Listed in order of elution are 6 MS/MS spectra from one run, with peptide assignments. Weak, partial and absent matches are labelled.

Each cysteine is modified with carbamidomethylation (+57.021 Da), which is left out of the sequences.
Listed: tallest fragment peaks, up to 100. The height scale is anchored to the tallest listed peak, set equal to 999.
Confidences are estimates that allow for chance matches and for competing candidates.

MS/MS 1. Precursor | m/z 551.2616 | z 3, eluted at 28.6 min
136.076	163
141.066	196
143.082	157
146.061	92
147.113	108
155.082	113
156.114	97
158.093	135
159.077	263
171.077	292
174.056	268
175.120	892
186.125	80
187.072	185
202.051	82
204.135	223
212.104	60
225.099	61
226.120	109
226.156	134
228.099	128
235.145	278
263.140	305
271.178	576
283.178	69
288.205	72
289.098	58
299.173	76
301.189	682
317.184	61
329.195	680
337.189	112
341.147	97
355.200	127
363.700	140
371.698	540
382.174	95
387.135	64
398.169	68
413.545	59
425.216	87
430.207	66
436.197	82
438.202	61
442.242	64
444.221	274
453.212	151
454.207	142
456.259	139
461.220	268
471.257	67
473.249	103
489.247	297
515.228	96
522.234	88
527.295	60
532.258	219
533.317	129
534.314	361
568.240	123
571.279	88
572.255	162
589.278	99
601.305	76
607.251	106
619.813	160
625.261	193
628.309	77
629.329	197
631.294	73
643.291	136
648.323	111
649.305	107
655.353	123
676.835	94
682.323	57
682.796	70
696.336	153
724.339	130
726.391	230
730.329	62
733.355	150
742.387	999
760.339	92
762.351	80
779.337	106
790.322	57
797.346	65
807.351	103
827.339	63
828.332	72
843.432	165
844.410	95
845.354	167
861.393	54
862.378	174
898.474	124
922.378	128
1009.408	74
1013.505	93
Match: GEP(+15.99)GGPGADGVP(+15.99)GKDGPR
Assignment confidence: fair, 75%
Ion assignments: 175.120 [y1], 329.195 [y3], 444.221 [y4], 742.387 [y7], 371.698 [y7++], 898.474 [y9], 1013.505 [y10], 571.279 [y12++], 619.813 [y13++], 648.323 [y14++], 676.835 [y15++], 733.355 [y16++], 532.258 [y17+++], 187.072 [b2], 568.240 [b7], 158.093 [y1-NH3], 730.329 [b17-H2O++], 159.077 [a2], 212.104 [GGP internal], 226.120 [PGA internal], 228.099 [P(+15.99)GG internal], 299.173 [P(+15.99)GK internal], 341.147 [PGAD internal], 382.174 [P(+15.99)GGPG internal], 398.169 [PGADG internal], 453.212 [P(+15.99)GGPGA internal]

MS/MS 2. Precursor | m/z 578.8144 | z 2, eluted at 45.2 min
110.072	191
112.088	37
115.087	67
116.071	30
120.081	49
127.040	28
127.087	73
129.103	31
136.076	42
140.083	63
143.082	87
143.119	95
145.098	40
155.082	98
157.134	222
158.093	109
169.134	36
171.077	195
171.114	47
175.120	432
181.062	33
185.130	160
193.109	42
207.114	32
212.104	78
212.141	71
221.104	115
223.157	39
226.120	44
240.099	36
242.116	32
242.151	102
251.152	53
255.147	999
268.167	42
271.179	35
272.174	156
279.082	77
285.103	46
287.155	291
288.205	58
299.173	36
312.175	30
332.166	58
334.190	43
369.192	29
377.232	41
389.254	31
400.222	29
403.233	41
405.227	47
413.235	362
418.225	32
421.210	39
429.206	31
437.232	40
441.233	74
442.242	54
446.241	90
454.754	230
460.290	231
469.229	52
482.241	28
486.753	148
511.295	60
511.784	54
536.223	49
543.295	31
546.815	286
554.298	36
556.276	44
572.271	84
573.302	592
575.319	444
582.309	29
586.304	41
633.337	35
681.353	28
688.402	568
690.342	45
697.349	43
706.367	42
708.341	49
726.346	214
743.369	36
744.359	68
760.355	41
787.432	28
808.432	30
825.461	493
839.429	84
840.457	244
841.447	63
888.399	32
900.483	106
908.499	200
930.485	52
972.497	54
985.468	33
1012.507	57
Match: ALM(+15.99)HLN(+0.98)ATLR
Assignment confidence: firm, 99%
Ion assignments: 175.120 [y1], 288.205 [y2], 389.254 [y3], 460.290 [y4], 575.319 [y5], 688.402 [y6], 825.461 [y7], 413.235 [y7++], 972.497 [y8], 486.753 [y8++], 543.295 [y9++], 185.130 [b2], 332.166 [b3], 469.229 [b4], 582.309 [b5], 158.093 [y1-NH3], 271.179 [y2-NH3], 808.432 [y7-NH3], 908.499 [y8-CH4SO], 454.754 [y8-CH4SO++], 511.295 [y9-CH4SO++], 268.167 [b3-CH4SO], 405.227 [b4-CH4SO], 633.337 [b6-CH4SO], 157.134 [a2], 441.233 [a4], 546.815 [p-CH4SO++], 110.072 [H immonium], 112.088 [R-NH3 immonium]

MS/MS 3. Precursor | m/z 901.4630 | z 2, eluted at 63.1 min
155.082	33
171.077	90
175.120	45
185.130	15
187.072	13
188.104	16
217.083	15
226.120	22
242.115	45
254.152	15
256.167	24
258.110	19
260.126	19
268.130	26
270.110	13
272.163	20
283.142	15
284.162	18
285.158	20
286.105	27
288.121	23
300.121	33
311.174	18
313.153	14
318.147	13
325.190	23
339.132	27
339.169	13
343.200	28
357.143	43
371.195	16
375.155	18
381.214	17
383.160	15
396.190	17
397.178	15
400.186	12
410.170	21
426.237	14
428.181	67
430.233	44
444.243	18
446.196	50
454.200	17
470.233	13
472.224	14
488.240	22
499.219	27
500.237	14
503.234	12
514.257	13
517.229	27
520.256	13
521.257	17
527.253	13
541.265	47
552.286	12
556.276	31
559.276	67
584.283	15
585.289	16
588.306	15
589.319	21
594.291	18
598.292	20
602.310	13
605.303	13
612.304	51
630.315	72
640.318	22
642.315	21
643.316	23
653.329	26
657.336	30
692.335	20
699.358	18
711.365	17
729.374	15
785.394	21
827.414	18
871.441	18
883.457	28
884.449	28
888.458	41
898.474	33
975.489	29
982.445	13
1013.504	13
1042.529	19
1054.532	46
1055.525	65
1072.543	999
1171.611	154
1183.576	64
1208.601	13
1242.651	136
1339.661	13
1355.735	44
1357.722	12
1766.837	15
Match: AN(+0.98)TSALAVPSPVSNSASAR isolated at M+1
Assignment confidence: good, 90%
Ion assignments: 175.120 [y1], 605.303 [y6], 692.335 [y7], 888.458 [y9], 975.489 [y10], 1072.543 [y11], 1171.611 [y12], 1242.651 [y13], 1355.735 [y14], 187.072 [b2], 288.121 [b3], 375.155 [b4], 559.276 [b6], 630.315 [b7], 729.374 [b8], 1054.532 [y11-H2O], 1055.525 [y11-NH3], 270.110 [b3-H2O], 357.143 [b4-H2O], 428.181 [b5-H2O], 541.265 [b6-H2O], 612.304 [b7-H2O], 711.365 [b8-H2O], 260.126 [a3], 185.130 [AL internal], 217.083 [N(+0.98)T internal], 254.152 [SAL-H2O internal], 256.167 [ALA internal], 272.163 [SAL internal], 284.162 [VPS internal], 343.200 [SALA internal], 371.195 [SPVS internal], 381.214 [VPSP internal], 556.276 [PVSNSA internal]

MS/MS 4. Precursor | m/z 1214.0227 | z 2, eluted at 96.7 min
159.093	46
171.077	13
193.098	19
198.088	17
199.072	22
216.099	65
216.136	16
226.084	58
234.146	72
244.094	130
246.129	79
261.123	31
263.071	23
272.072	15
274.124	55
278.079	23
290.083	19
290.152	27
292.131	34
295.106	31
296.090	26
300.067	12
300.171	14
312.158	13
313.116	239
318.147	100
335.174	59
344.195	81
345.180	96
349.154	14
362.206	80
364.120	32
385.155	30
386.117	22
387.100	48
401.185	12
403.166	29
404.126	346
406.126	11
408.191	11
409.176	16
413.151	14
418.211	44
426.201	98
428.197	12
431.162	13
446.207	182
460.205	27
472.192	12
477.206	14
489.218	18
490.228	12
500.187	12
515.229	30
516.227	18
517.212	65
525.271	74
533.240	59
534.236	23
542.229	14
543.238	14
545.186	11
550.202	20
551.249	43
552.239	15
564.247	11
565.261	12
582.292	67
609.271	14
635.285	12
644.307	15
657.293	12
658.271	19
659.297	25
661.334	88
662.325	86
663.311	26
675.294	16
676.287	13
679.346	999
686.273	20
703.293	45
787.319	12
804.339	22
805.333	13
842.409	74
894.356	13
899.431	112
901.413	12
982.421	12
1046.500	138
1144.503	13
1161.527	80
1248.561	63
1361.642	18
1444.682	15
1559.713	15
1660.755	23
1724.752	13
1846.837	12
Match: NECLWTDM(+15.99)LSN(+0.98)FGYPGYQSK
Assignment confidence: firm, 99%
Ion assignments: 234.146 [y2], 362.206 [y3], 525.271 [y4], 582.292 [y5], 679.346 [y6], 842.409 [y7], 899.431 [y8], 1046.500 [y9], 1161.527 [y10], 1248.561 [y11], 1361.642 [y12], 1724.752 [y15], 244.094 [b2], 404.126 [b3], 517.212 [b4], 703.293 [b5], 804.339 [b6], 216.136 [y2-H2O], 344.195 [y3-H2O], 345.180 [y3-NH3], 565.261 [y5-NH3], 661.334 [y6-H2O], 662.325 [y6-NH3], 1144.503 [y10-NH3], 1444.682 [y13-CH4SO], 1559.713 [y14-CH4SO], 1660.755 [y15-CH4SO], 1846.837 [y16-CH4SO], 226.084 [b2-H2O], 386.117 [b3-H2O], 387.100 [b3-NH3], 500.187 [b4-NH3], 787.319 [b6-NH3], 216.099 [a2], 489.218 [a4], 675.294 [a5], 246.129 [CL-CO internal], 261.123 [YP internal], 263.071 [DM(+15.99) internal], 272.072 [EC-H2O internal], 274.124 [CL internal], 290.083 [EC internal], 292.131 [YQ internal], 300.171 [LW internal], 318.147 [GYP internal], 349.154 [GYQ internal], 364.120 [TDM(+15.99) internal], 385.155 [ECL-H2O internal], 403.166 [ECL internal], 446.207 [PGYQ internal], 460.205 [CLW internal], 477.206 [TDM(+15.99)L internal], 533.240 [PGYQS internal], 550.202 [WTDM(+15.99) internal], 159.093 [W immonium]

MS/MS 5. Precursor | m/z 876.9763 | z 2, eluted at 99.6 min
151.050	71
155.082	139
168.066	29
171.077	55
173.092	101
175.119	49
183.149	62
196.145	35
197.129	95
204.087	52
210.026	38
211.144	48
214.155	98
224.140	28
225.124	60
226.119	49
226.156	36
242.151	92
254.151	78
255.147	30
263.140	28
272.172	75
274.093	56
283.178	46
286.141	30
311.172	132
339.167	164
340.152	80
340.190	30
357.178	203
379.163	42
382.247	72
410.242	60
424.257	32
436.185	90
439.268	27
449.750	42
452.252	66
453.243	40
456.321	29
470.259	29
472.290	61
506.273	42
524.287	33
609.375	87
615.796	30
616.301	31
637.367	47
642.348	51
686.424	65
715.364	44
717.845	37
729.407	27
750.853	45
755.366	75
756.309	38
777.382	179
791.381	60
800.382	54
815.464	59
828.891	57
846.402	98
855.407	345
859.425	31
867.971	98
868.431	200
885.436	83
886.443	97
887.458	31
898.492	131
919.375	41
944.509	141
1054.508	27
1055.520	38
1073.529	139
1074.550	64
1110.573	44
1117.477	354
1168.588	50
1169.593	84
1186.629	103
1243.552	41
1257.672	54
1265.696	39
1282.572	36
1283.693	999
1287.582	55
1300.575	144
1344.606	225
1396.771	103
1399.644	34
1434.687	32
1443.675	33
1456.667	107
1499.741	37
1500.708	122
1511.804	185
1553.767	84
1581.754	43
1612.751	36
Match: QLDLPLEEETLSLPR
Assignment confidence: firm, 99%
Ion assignments: 175.119 [y1], 272.172 [y2], 472.290 [y4], 686.424 [y6], 815.464 [y7], 944.509 [y8], 1186.629 [y10], 1283.693 [y11], 642.348 [y11++], 1396.771 [y12], 1511.804 [y13], 242.151 [b2], 357.178 [b3], 470.259 [b4], 1168.588 [b10], 255.147 [y2-NH3], 1169.593 [y10-NH3], 224.140 [b2-H2O], 225.124 [b2-NH3], 339.167 [b3-H2O], 340.152 [b3-NH3], 452.252 [b4-H2O], 214.155 [a2], 867.971 [p-H2O++], 340.190 [PLE internal]

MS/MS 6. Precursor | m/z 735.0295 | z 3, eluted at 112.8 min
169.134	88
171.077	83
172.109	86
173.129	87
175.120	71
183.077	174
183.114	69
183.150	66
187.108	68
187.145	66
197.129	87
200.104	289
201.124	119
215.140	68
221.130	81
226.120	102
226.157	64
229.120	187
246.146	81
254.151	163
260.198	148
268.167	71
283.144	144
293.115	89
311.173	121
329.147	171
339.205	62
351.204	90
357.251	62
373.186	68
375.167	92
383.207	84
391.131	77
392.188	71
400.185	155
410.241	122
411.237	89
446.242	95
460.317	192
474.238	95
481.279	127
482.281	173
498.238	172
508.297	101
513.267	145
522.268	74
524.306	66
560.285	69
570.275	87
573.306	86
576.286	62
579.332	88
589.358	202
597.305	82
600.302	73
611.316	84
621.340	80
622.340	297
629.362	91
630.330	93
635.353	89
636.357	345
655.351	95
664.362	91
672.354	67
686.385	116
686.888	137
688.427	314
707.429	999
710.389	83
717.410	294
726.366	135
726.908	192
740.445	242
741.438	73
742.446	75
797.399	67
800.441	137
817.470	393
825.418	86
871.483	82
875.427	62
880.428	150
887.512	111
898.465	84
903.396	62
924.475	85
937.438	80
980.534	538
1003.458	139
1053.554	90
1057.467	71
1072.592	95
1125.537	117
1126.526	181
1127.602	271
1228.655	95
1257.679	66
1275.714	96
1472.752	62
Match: AQEALSMGN(+0.98)ATFYEVESILK isolated at M+1
Assignment confidence: good, 90%
Ion assignments: 260.198 [y2], 187.145 [y3++], 460.317 [y4], 589.358 [y5], 688.427 [y6], 817.470 [y7], 980.534 [y8], 1127.602 [y9], 1228.655 [y10], 200.104 [b2], 329.147 [b3], 400.185 [b4], 513.267 [b5], 600.302 [b6], 903.396 [b9], 800.441 [y7-NH3], 183.077 [b2-NH3], 1057.467 [b11-H2O], 172.109 [a2], 391.131 [SMGN(+0.98) internal]

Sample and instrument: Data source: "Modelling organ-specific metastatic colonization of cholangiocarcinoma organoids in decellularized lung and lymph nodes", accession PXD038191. Sample source (organism): Homo sapiens. Sample conditions: material: decellularized lung tissue. Proteolysis: trypsin. Acquisition details: instrument Orbitrap Fusion Lumos, fragmentation HCD.